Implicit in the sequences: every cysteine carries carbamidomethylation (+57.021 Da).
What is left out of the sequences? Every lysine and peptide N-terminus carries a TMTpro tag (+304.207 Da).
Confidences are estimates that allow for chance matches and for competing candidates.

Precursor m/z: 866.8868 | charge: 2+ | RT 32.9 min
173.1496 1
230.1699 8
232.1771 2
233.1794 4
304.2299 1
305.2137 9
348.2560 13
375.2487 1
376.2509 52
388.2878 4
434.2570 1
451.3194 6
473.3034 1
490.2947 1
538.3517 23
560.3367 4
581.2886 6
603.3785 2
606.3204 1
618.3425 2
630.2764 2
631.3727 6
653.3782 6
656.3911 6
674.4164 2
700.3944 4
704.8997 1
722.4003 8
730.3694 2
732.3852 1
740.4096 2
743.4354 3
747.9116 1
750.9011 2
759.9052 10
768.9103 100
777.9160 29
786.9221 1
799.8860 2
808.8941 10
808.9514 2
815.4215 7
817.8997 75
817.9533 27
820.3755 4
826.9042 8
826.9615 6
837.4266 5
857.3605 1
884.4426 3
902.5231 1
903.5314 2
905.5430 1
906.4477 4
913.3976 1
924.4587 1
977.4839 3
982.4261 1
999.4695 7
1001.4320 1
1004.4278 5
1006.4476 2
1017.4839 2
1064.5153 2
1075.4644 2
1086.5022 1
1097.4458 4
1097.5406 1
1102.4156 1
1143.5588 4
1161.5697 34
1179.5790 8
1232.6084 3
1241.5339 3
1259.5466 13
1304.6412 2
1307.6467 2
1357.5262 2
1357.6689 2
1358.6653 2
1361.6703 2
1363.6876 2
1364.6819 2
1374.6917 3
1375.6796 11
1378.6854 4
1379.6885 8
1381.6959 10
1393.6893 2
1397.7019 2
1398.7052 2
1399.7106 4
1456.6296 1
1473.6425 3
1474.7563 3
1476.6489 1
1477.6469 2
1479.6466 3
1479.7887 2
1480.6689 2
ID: APSAS(ph)DS(ph)DSK
Probability: 99%
Not ruled out: none found
Modified residues: phosphorylation on S5 and phosphorylation on S7
Formula: C53[13C]14H113N13[15N]4O31P2
Matched intensity: 39%
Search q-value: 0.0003
From protein: Hepatoma-derived growth factor-related protein 2 (HDGFL2, Q7Z4V5)
Protein's organism: Homo sapiens
Measured neutral mass: 1731.759 Da
Marked peaks:
305.2137 → intact tag
348.2560 → a1
376.2509 → b1
451.3194 → y1
473.3034 → b2
538.3517 → y2
560.3367 → b3
603.3785 → a4
630.2764 → y9-H3PO4²⁺
631.3727 → b4
653.3782 → y3
700.3944 → b5-H3PO4
722.4003 → y4-H3PO4
815.4215 → b6-H3PO4
817.8997 → p-H3PO4²⁺
820.3755 → y4
837.4266 → y5-H3PO4
913.3976 → b6
982.4261 → b7-H3PO4
1004.4278 → y6-H3PO4
1075.4644 → y7-H3PO4
1097.4458 → b8-H3PO4
1259.5466 → y9-H3PO4
1357.5262 → y9

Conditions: The sample is from Homo sapiens. The sample: run type: fraction series; extract: Fe-NTA phosphopeptide enrichment; fraction: 9. Digestion protease: trypsin. Fragmentation by HCD; spectra measured on Orbitrap Ascend.